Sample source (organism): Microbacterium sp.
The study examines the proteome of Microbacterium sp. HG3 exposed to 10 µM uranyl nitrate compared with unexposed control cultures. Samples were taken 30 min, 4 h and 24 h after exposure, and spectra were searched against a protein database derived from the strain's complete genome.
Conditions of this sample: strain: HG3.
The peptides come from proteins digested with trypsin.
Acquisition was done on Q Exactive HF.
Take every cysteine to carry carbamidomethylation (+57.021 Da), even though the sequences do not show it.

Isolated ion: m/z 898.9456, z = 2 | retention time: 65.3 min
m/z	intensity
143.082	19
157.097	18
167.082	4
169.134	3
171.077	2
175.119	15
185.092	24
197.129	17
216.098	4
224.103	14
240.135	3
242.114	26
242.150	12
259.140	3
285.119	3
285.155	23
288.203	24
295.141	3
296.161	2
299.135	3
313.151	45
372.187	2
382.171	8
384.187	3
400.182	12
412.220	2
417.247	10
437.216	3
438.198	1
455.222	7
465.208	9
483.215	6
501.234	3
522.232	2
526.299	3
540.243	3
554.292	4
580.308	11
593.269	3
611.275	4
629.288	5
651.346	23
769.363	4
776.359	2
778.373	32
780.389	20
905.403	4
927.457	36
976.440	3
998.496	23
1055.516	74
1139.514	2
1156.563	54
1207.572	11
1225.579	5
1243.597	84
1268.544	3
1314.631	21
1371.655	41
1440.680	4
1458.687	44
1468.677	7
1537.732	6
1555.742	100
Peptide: AAVPSGASTGAFEAYELR (prob. 0.99)
PTMs: none | Chemical formula: C79H121N21O27 | Calculated monoisotopic mass: 1795.8741 Da | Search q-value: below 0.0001 | Precursor neutral mass: 1795.877 Da
Matched peaks: y15 at 1555.742, y11 at 1243.597, y9 at 1055.516, y10 at 1156.563, int PSGA at 313.151, y14 at 1458.687, y13 at 1371.655, y7 at 927.457, y15++ at 778.373, int PSG at 242.114, int PS at 185.092, y2 at 288.203, y8 at 998.496, y5 at 651.346, y12 at 1314.631, y6 at 780.389, b2 at 143.082, int PS-CO at 157.097, int VP at 197.129, y1 at 175.119, int PSG-H2O at 224.103, b3 at 242.150, int PSGAS at 400.182, y4 at 580.308, y3 at 417.247, y15-H2O at 1537.732, y11-H2O at 1225.579, y15-H2O++ at 769.363, int SGA at 216.098, y14-H2O at 1440.680, b7 at 554.292, int PS-H2O at 167.082, int PSGAST at 501.234, a7 at 526.299, int VP-CO at 169.134